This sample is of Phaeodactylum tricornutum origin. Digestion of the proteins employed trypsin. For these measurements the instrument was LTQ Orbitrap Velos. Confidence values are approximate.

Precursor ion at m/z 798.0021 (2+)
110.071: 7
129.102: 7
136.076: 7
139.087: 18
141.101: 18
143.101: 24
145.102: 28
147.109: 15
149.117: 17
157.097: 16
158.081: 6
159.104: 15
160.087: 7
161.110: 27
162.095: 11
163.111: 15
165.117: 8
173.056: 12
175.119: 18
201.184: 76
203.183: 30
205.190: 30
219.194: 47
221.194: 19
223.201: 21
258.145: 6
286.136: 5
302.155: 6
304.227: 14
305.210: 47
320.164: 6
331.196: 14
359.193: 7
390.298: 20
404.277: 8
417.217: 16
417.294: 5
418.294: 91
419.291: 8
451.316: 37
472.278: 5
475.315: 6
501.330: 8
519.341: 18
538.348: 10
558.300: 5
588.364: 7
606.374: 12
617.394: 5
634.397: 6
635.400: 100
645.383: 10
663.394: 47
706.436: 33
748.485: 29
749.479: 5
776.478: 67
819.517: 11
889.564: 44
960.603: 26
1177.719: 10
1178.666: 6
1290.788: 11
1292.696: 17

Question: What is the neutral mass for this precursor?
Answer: 1593.990 Da, obtained as 2 × (m/z − 1.00728).

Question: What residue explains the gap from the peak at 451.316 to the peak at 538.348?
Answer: Gap 87.032: serine (S), residue mass 87.032.

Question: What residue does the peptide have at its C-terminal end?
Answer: Lysine (K)

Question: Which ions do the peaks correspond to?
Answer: y1 +K[+304.2054] at 451.316; y2 +S at 538.348; y3 +P at 635.400; y4 +A at 706.436; y5 +L at 819.517; b1 +[+304.2054]-I at 418.294; b2 +T at 519.341; b3 +S at 606.374; b4 +G at 663.394; b5 +L at 776.478; b6 +L at 889.564; b7 +A at 960.603; y3-18 at 617.394; b2-18 at 501.330; b3-18 at 588.364; b4-18 at 645.383; a1 at 390.298; a5 at 748.485; int. SGL at 258.145; int. TSGL at 359.193; tag ion at 305.210

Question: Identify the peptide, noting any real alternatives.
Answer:
  [+304.2054]-ITSGLLAPSK[+304.2054] 0.99

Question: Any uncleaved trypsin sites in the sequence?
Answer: No.

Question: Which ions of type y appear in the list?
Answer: y1, y2, y3, y4 and y5.

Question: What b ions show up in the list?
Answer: b1, b2, b3, b4, b5, b6 and b7.